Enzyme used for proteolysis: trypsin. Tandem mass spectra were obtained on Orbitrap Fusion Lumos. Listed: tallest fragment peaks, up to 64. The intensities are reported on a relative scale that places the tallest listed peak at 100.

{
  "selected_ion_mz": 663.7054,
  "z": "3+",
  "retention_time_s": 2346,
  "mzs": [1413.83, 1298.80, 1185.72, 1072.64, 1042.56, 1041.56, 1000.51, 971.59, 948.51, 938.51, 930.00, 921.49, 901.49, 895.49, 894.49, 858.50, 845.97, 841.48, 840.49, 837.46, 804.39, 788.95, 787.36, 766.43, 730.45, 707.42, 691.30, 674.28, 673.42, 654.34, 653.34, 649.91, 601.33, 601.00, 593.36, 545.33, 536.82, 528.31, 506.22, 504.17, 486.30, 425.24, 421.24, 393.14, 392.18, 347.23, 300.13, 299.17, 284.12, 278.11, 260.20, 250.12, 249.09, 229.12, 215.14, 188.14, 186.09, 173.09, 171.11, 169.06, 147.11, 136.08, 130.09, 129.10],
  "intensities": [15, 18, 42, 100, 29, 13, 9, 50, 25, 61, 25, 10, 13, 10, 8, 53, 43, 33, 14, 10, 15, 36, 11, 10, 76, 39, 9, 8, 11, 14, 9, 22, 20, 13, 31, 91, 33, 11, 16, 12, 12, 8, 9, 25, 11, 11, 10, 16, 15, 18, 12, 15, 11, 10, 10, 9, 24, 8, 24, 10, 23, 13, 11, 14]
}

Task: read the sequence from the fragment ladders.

The uncharged mass of the precursor at m/z 663.7054 (3+) is 1988.094 Da.

The y series is read from the C-terminus and starts from water plus a proton (19.018):
y1 147.11: +128.09 = K
y2 260.20: +113.09 = L/I
y3 347.23: +87.03 = S
y5 545.33: +198.10 = a gap that may be P + T (this step gives no order)
y6 673.42: +128.09 = K
y7 730.45: +57.03 = G
y8 858.50: +128.05 = Q
y9 971.59: +113.09 = L/I
y10 1072.64: +101.05 = T
y11 1185.72: +113.08 = L/I
y12 1298.80: +113.08 = L/I
y13 1413.83: +115.03 = D
Last y ion to whole peptide (MH+): 575.27 = residues left unassigned

b ladder, starting at 1.007 for a proton, read from the N-terminus:
b2 171.11: +170.10 = a gap that may be A + V, or G + L/I (this step gives no order)
b3 299.17: +128.06 = Q
b ion 691.30: +392.13 = residues left unassigned
b ion 804.39: +113.09 = L/I

Across the two ladders, b 299.17 to the complement of y 1413.83: 277.11 = a gap that may be N + Y (this step gives no order)

These steps get as far as {170.10}Q{277.11}DLLTLQGK{198.10}SLK, leaving the gaps open. L stands for leucine or isoleucine, which have the same mass.

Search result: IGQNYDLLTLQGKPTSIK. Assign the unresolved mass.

170.10: IG, 170.106 by calculation
277.11: NY, 277.106 by calculation
198.10: PT, 198.100 by calculation
Total: 1988.094 Da calculated, 1988.094 Da from the precursor.

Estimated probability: 99%
Ion assignments: y1 +K 147.11, y2 +I 260.20, y3 +S 347.23, y5 +PT 545.33, y6 +K 673.42, y7 +G 730.45, y8 +Q 858.50, y9 +L 971.59, y9++ 486.30, y10 +T 1072.64, y10++ 536.82, y11 +L 1185.72, y11++ 593.36, y12 +L 1298.80, y12++ 649.91, y13 +D 1413.83, y13++ 707.42, y14++ +Y 788.95, y15++ +N 845.97, y17++ +GQ 938.51, b2 +IG 171.11, b3 +Q 299.17, b6 +NYD 691.30, b7 +L 804.39, y1-H2O 129.10, y1-NH3 130.09, y8-H2O 840.49, y8-NH3 841.48, y8-NH3++ 421.24, y10-NH3++ 528.31, y15-NH3++ 837.46, y16-NH3++ 901.49, y17-NH3++ 930.00, b6-NH3 674.28, b7-NH3 787.36, b9-H2O 1000.51, int GQ 186.09, int LT 215.14, int DL 229.12, int NY-CO 250.12, int NY 278.11, int GQN 300.13, int YDL 392.18, int NYD 393.14, int NYDL 506.22, imm(Y) 136.08